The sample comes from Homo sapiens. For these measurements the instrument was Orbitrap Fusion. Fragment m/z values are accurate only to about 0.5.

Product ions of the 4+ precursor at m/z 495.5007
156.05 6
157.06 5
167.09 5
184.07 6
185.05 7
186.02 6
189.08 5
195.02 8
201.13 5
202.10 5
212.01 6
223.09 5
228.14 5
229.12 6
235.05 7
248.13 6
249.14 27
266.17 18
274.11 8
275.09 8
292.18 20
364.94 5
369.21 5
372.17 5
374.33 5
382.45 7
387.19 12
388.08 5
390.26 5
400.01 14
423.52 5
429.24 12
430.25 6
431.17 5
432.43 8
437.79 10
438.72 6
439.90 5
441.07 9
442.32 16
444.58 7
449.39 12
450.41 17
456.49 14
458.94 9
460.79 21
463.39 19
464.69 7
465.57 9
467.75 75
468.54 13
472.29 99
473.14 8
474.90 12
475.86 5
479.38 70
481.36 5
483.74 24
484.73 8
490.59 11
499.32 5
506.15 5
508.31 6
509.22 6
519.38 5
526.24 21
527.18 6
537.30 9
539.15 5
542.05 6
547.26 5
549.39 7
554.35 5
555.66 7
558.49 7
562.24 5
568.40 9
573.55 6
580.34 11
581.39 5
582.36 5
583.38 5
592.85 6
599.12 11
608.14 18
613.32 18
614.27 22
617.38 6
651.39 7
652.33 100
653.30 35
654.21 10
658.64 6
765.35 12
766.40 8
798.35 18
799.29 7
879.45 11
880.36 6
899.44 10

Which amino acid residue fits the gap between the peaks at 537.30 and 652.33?
The difference is 115.03, which corresponds to aspartate (D), residue mass 115.03.

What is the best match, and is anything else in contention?
VR(+10)PSSDLNNSTGQSPHHK(+8)
Estimated confidence: almost certain
Alternatives: none

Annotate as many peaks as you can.
y2 = 292.18; y3 = 429.24; y4 = 526.24; y5 = 613.32; y7 = 798.35; y8 = 899.44; b2 = 266.17; b5 = 537.30; b6 = 652.33; b8 = 879.45; y4-H2O = 508.31; b2-H2O = 248.13; b2-NH3 = 249.14; y8^2 or b4 = 450.41; b7 or y14^2 = 765.35; y4 isotope = 527.18; b6 isotope = 653.30; y7 isotope = 799.29; b8 isotope = 880.36